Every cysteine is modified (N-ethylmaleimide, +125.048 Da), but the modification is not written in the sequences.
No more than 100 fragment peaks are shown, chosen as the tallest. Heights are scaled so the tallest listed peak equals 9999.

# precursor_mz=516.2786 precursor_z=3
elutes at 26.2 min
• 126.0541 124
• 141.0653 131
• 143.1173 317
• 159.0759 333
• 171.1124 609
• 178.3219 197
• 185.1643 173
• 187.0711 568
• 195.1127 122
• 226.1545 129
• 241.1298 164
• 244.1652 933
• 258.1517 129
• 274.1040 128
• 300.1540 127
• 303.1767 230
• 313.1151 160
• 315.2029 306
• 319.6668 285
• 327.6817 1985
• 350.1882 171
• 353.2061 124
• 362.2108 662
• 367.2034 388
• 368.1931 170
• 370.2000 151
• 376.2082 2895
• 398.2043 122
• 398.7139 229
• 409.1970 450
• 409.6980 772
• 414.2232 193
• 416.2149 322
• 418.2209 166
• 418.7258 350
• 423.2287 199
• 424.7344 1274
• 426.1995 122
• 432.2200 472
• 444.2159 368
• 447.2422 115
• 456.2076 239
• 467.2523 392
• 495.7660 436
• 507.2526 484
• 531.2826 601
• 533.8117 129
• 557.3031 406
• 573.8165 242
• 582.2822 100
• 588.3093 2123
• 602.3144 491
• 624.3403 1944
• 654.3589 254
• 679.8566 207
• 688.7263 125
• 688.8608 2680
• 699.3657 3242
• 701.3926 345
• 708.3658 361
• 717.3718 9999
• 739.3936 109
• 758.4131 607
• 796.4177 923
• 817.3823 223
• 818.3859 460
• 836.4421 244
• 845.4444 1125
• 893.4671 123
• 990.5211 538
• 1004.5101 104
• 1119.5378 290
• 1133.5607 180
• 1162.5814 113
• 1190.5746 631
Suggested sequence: LGETRPPPPASEAPK
Reliability: very strong
Chemical formula: C68H111N19O22 | Share of listed intensity explained: 68% | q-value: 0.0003 | Protein match: Uncharacterized protein (FGENESH: predicted gene_2.627, A0A0K3CAC0) | Precursor neutral mass: 1545.814 Da
Fragment assignments: y_14++ (717.3718); y_7 (699.3657); b_7++ (376.2082); y_13++ (688.8608); b_6++ (327.6817); y_12++ (624.3403); b_8++ (424.7344); y_2 (244.1652); y_8 (796.4177); b_2 (171.1124); y_10 (990.5211); y_6 (602.3144); y_10++ (495.7660); b_5 (557.3031); b_7-H2O++ (367.2034); y_14-H2O++ (708.3658); int. AS (159.0759); a_2 (143.1173); y_3 (315.2029); b_6 (654.3589); y_11++ (573.8165); int. PASEA (456.2076); y_8++ (398.7139); y_13-H2O++ (679.8566); y_7++ (350.1882); int. AS-H2O (141.0653); y_2-H2O (226.1545); b_3 (300.1540); y_9 (893.4671); int. PP (195.1127); y_9++ (447.2422)
Apparently also in the isolation window: GESGLGVEGAR, 2+, precursor 516.26. Ions: b_2 (187.0711); b_3 (274.1040); y_3 (303.1767); y_4 (432.2200); y_6 (588.3093); y_7 (701.3926); y_8 (758.4131); y_9 (845.4444)

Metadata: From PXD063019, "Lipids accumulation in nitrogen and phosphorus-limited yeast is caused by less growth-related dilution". The study's record names Yarrowia lipolytica and Rhodotorula toruloides. Conditions of this sample: strain: IFO0880; material: cells; method: label-free data-dependent acquisition, Orbitrap Fusion Lumos. The digestion used trypsin. Fragmentation used: HCD.